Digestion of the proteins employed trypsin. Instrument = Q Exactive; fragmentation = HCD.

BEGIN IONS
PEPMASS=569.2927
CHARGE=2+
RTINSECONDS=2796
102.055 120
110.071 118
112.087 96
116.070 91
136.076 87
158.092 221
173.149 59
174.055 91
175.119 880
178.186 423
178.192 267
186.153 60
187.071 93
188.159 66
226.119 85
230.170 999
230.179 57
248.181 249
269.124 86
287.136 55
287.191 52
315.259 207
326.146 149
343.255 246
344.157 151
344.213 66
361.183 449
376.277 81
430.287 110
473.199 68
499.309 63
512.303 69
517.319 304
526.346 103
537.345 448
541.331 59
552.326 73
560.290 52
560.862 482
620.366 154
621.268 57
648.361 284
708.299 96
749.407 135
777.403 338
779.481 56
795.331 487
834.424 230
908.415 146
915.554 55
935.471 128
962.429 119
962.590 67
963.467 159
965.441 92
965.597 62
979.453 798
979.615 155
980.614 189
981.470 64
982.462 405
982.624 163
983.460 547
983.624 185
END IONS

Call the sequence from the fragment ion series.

The 2+ precursor ion, m/z 569.2927, has neutral mass 1136.571 Da.

y ladder, read from the C-terminal end, beginning with water plus a proton (19.018):
y1 175.119: +156.101 = R
y 361.183: +186.064 = perhaps W, or A + D, or E + G (order unknown)
y 621.268: +260.085 = perhaps E + M (order unknown)
y 708.299: +87.031 = S
y 795.331: +87.032 = S
Remainder from the last y ion to MH+: 342.25 = L/I with the terminal +229.16

Beginning at a proton (1.007), read the b ions from the N-terminus:
b1 343.255: +342.248 = L/I with the terminal +229.16
b2 430.287: +87.032 = S
b3 517.319: +87.032 = S
b4 648.361: +131.042 = M
b5 777.403: +129.042 = E
b6 834.424: +57.021 = G
b7 963.467: +129.043 = E
Interval from the last b ion to the full peptide (MH+ less H2O): 156.10 = R

Sequence matched: [+229.1629]-ISSMEGER (theoretical mass 1136.570 Da). Note that the steps do not separate L from I.

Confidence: 99%
Ion assignments: 102.055 (imm E), 112.087 (imm R-NH3), 158.092 (y1-NH3), 175.119 (y1), 230.170 (tag ion), 287.136 (y2-NH3), 315.259 (a1), 343.255 (b1), 344.157 (y3-NH3), 361.183 (y3), 430.287 (b2), 473.199 (y4-NH3), 499.309 (b3-H2O), 517.319 (b3), 560.290 (parent-H2O^2+), 620.366 (a4), 621.268 (y5), 648.361 (b4), 708.299 (y6), 749.407 (a5), 777.403 (b5), 795.331 (y7), 834.424 (b6), 935.471 (a7), 963.467 (b7)